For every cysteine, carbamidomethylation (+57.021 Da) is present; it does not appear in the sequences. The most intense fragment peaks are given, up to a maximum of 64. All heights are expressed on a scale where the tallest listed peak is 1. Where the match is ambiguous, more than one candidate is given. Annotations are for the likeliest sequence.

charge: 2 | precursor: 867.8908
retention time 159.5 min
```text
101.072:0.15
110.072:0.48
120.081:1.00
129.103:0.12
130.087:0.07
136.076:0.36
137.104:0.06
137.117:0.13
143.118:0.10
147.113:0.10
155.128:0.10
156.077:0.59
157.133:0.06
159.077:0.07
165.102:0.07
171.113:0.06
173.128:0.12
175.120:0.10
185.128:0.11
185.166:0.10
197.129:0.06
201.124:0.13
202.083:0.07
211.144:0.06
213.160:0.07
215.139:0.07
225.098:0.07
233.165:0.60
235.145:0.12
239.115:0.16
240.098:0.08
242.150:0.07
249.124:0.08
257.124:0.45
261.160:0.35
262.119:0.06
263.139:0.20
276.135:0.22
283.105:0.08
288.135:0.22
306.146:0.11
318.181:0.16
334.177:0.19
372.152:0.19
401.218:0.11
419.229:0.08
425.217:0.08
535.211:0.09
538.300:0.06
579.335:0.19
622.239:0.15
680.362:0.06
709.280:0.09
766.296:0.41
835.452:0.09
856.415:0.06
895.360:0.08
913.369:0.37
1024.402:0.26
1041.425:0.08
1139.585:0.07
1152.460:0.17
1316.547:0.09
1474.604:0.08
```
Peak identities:
* 156.077 = y1 +H
* 257.124 = y2 +T
* 372.152 = y3 +D
* 535.211 = y4 +Y
* 622.239 = y5 +S
* 709.280 = y6 +S
* 766.296 = y7 +G
* 913.369 = y8 +F
* 1041.425 = y9 +Q
* 1316.547 = y11 +FQ
* 261.160 = b2 +LF
* 318.181 = b3 +G
* 419.229 = b4 +T
* 239.115 = y2-H2O
* 895.360 = y8-H2O
* 1024.402 = y9-NH3
* 1152.460 = y10-NH3
* 401.218 = b4-H2O
* 233.165 = a2
* 159.077 = int GT
* 249.124 = int TF
* 276.135 = int FQ
* 288.135 = int FGT-H2O
* 306.146 = int FGT
* 101.072 = immonium Q
* 110.072 = immonium H
* 120.081 = immonium F
* 136.076 = immonium Y
Peptide candidates:
- LFGTFQQFGSSYDTH: very strong, 99%
Modified residues: none
Formula: C80H107N19O25
Monoisotopic mass: 1733.7686 Da
Error: -0.9 ppm
Explained intensity: 68%
Protein: Ubiquitin carboxyl-terminal hydrolase 34 (USP34, Q70CQ2)
Protein positions: 927-941
Taxon: Homo sapiens
Observed mass: 1733.767 Da

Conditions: Sample: Homo sapiens. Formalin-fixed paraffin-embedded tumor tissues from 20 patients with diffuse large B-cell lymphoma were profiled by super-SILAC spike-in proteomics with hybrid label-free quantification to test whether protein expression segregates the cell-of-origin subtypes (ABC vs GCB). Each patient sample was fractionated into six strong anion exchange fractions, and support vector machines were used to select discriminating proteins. Note that fragmentation was by HCD.